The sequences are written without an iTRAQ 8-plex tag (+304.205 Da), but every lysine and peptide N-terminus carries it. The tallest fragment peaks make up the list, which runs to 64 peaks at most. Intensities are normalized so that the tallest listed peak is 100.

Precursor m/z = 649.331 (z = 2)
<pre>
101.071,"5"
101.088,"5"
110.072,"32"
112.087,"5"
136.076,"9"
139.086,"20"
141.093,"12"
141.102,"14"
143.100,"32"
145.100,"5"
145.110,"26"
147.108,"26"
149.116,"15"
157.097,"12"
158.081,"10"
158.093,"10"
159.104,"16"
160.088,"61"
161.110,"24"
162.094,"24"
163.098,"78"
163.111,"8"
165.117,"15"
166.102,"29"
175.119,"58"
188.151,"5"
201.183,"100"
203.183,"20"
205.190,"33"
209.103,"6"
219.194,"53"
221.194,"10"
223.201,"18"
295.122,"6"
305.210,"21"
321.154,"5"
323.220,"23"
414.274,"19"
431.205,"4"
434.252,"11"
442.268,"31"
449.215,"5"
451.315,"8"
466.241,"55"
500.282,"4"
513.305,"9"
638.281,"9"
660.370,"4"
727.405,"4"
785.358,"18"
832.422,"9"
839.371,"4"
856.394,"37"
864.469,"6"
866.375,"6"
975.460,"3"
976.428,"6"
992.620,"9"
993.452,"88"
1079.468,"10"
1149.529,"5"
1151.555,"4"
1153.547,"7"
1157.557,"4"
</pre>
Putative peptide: HAFGDQYR, confident
Modifications: only the fixed ones
Molecular formula: C51[13C]7H84N17[15N]O16
Calculated mass: 1296.6518 Da
Explained intensity: 28%
Bonds covered: 5 of 7
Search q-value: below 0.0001
From protein: Isocitrate dehydrogenase [NADP] (A0A3Q1G8R7)
Position in protein: 174-181
Protein's organism: Acanthochromis polyacanthus
Neutral mass: 1296.647 Da
What each peak is:
<pre>
101.071,"5" "imm(Q)"
101.088,"5" "none"
110.072,"32" "imm(H)"
112.087,"5" "imm(R-NH3)"
136.076,"9" "imm(Y)"
139.086,"20" "none"
141.093,"12" "none"
141.102,"14" "none"
143.100,"32" "none"
145.100,"5" "none"
145.110,"26" "none"
147.108,"26" "none"
149.116,"15" "none"
157.097,"12" "none"
158.081,"10" "none"
158.093,"10" "y1-NH3"
159.104,"16" "none"
160.088,"61" "none"
161.110,"24" "none"
162.094,"24" "none"
163.098,"78" "none"
163.111,"8" "none"
165.117,"15" "none"
166.102,"29" "none"
175.119,"58" "y1"
188.151,"5" "none"
201.183,"100" "none"
203.183,"20" "none"
205.190,"33" "none"
209.103,"6" "none"
219.194,"53" "none"
221.194,"10" "none"
223.201,"18" "none"
295.122,"6" "none"
305.210,"21" "cleaved tag"
321.154,"5" "y2-NH3"
323.220,"23" "none"
414.274,"19" "a1"
431.205,"4" "none"
434.252,"11" "none"
442.268,"31" "b1"
449.215,"5" "y3-NH3"
451.315,"8" "none"
466.241,"55" "y3"
500.282,"4" "none"
513.305,"9" "b2"
638.281,"9" "y5"
660.370,"4" "b3"
727.405,"4" "none"
785.358,"18" "y6"
832.422,"9" "b5"
839.371,"4" "y7-NH3"
856.394,"37" "y7"
864.469,"6" "none"
866.375,"6" "none"
975.460,"3" "none"
976.428,"6" "none"
992.620,"9" "none"
993.452,"88" "none"
1079.468,"10" "none"
1149.529,"5" "none"
1151.555,"4" "none"
1153.547,"7" "none"
1157.557,"4" "none"
</pre>

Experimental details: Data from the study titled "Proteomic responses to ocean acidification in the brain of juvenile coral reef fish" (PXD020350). Sample origin: Acanthochromis polyacanthus. The sample: material: whole brain; time: juvenile, 5 weeks old; extract: protein, tryptic peptides, SCX fractionated; mixed channels: control and elevated CO2 (short-term, long-term, inter-generational) for sensitive and tolerant parental phenotypes. The sample was digested using trypsin. Instrument of acquisition: Q Exactive HF.